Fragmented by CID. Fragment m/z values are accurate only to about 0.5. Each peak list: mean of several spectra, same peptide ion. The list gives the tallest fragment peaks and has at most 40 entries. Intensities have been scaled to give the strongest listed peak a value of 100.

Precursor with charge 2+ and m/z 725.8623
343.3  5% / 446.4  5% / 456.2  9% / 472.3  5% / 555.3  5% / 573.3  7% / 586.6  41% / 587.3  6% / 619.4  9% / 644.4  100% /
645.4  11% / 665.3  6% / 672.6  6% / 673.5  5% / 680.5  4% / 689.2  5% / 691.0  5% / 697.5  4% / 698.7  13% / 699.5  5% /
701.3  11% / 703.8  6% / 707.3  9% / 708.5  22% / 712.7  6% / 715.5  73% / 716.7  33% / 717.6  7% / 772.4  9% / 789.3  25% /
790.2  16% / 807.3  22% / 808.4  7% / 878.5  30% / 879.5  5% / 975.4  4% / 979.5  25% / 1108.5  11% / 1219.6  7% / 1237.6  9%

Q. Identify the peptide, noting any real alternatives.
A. VNEETYAPTTLGR, 0.99

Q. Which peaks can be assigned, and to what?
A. y4 446.4, y6 644.4, y7 715.5, y8 878.5, y9 979.5, y10 1108.5, y11 1237.6, y11^2+ 619.4, b3 343.3, b4 472.3, b5 573.3, b7 807.3, y7-H2O 697.5, b5-H2O 555.3, b7-H2O 789.3, y6 iso1 645.4, b7-H2O iso1 790.2, b7 iso1 808.4, y8 iso1 879.5

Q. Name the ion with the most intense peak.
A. At m/z 644.4 the ion is y6, which denotes the last 6 residues (PTTLGR), charge 1+.